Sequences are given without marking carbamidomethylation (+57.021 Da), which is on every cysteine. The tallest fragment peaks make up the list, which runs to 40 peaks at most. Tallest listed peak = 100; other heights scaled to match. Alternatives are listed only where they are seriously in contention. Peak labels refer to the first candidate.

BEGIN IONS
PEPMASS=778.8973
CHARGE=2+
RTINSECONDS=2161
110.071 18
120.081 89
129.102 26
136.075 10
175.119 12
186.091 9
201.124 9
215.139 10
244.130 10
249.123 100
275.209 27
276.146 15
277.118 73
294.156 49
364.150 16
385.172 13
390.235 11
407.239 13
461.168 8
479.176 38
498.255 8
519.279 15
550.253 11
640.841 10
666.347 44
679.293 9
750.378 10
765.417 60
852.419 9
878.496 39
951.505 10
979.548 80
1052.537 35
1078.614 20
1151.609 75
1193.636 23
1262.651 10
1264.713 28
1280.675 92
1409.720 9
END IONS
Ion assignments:
| m/z | ion |
|---|---|
| 275.209 | y2 |
| 390.235 | y3 |
| 519.279 | y4 |
| 666.347 | y5 |
| 765.417 | y6 |
| 878.496 | y7 |
| 979.548 | y8 |
| 1078.614 | y9 |
| 1193.636 | y10 |
| 1280.675 | y11 |
| 640.841 | y11++ |
| 1409.720 | y12 |
| 277.118 | b2 |
| 364.150 | b3 |
| 479.176 | b4 |
| 679.293 | b6 |
| 129.102 | y1-H2O |
| 1262.651 | y11-H2O |
| 461.168 | b4-H2O |
| 249.123 | a2 |
| 201.124 | internal-VT |
| 215.139 | internal-TI |
| 244.130 | internal-DK |
| 120.081 | Imm-F |
Candidates:
1) FESDVTIVFEDKK - 0.99
Elemental formula: C71H109N15O24 | Theoretical neutral mass: 1555.7770 Da | Error: +2.0 ppm | Share of listed intensity explained: 72% | Backbone bonds with an ion: 11 of 12 | Protein's organism: Anaerostipes caccae | Order not shown by the fragments: none

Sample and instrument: Species listed for the study: Anaerostipes caccae and Pseudoramibacter alactolyticus. Experimental condition: material: cells; time: mid-exponential phase. Protein cleavage by trypsin. Acquisition: HCD on Q Exactive.